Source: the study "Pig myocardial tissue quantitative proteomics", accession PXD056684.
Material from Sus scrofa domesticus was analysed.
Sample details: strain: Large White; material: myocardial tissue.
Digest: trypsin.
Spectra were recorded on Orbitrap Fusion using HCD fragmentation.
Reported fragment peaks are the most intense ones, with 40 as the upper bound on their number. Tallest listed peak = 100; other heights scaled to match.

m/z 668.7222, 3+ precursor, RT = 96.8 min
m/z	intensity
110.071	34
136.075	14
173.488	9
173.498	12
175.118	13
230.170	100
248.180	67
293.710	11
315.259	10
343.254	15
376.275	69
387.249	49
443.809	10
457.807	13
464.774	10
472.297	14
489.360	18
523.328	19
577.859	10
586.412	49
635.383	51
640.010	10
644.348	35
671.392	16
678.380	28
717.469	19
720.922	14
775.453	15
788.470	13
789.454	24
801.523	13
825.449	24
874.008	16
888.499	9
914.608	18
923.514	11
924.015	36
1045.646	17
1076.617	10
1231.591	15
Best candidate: [TMT6plex]-LEAQTRPFDLK[Succinyl]K[TMT6plex] [high]
Modified residues: a TMT 6/10/11-plex tag on the N-terminus, succinylation on K11 and a TMT 6/10/11-plex tag on K12
Bonds covered: 6 of 11
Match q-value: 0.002
Neutral mass: 2003.145 Da
Order not fixed by the main ion series: A3-Q4, T5-R6, P7-D9, L10-K11
Peak labels:
* 230.170 = whole tag
* 315.259 = a1
* 343.254 = b1
* 376.275 = y1
* 464.774 = b6 2+
* 472.297 = b2
* 644.348 = b9 2+
* 671.392 = b4
* 717.469 = y3
* 1076.617 = y6